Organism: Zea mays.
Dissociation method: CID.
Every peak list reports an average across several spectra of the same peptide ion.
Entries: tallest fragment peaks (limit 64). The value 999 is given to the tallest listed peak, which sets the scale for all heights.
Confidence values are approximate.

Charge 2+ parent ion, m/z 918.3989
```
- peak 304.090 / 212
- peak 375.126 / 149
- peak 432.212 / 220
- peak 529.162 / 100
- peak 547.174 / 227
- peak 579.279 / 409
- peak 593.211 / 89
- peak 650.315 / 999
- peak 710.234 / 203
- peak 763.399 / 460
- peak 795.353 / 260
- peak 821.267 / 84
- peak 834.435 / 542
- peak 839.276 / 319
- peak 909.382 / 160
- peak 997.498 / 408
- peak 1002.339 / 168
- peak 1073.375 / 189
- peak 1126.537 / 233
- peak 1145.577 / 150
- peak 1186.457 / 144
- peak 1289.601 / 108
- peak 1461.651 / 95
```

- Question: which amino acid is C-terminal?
  Arginine, i.e. R.

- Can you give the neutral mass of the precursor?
  The value is 1834.783 Da, the product of (m/z − 1.00728) and 2.

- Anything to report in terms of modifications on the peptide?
  No.

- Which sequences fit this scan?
  DMGAGDYEYAIAFQER
How sure: 99%
Next best: none found

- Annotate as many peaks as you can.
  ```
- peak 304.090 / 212 b(3)
- peak 375.126 / 149 b(4)
- peak 432.212 / 220 y(3)
- peak 529.162 / 100 b(6)-H2O
- peak 547.174 / 227 b(6)
- peak 579.279 / 409 y(4)
- peak 593.211 / 89 none
- peak 650.315 / 999 y(5)
- peak 710.234 / 203 b(7)
- peak 763.399 / 460 y(6)
- peak 795.353 / 260 y(14)^2+
- peak 821.267 / 84 b(8)-H2O
- peak 834.435 / 542 y(7)
- peak 839.276 / 319 b(8)
- peak 909.382 / 160 parent-H2O^2+
- peak 997.498 / 408 y(8)
- peak 1002.339 / 168 b(9)
- peak 1073.375 / 189 b(10)
- peak 1126.537 / 233 y(9)
- peak 1145.577 / 150 none
- peak 1186.457 / 144 b(11)
- peak 1289.601 / 108 y(10)
- peak 1461.651 / 95 y(12)
```